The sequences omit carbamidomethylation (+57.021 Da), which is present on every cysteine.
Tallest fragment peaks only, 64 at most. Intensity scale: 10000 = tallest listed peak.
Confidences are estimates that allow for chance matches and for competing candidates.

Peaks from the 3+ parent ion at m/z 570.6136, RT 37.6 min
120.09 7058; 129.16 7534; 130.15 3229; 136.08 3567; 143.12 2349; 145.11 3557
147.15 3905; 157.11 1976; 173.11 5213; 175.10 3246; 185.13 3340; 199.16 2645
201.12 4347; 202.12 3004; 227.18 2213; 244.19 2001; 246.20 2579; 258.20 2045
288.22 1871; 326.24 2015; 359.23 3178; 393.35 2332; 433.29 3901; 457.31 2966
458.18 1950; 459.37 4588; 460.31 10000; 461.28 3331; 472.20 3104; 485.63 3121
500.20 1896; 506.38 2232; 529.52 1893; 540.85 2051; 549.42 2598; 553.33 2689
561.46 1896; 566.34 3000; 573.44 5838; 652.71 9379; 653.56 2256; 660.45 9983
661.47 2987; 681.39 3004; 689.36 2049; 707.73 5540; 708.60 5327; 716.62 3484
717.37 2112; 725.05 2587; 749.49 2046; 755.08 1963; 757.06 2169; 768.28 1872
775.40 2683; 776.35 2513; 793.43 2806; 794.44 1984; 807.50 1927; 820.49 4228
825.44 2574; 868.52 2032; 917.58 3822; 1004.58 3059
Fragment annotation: y1 +R at 175.10, y2 +I at 288.22, y3 +A at 359.23, y4 +T at 460.31, y5 +L at 573.44, y6 +S at 660.45, y7 +C at 820.49, y8 +P at 917.58, y8^2 at 459.37, y9 +S at 1004.58, y13^2 at 755.08, b7 at 793.43, b14^2 at 768.28, y1-18 at 157.11, b2-17 at 185.13, b7-18 at 775.40, F immonium at 120.09, y4 isotope at 461.28, y6 isotope at 661.47
Sequence: SNNDKFSPCSLTAIR, 99%
Mods: only the fixed ones | Theoretical neutral mass: 1708.8203 Da | Mass error: -0.8 ppm | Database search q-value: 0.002 | Protein: ADAM10 endopeptidase (A0A913XV00) | Location: 398-412 | Protein's organism: Exaiptasia diaphana | Neutral mass: 1708.819 Da | Order not shown by the fragments: S1-N2, N3-F6

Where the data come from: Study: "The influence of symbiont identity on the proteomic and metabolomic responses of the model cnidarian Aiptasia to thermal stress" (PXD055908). Origin (species): Exaiptasia diaphana. Sample conditions: material: host tissue fraction (symbionts removed). The proteins were cleaved with trypsin. Instrument: Orbitrap Fusion Lumos (fragmentation by HCD). MS2 resolution: low (0.5 m/z tolerance).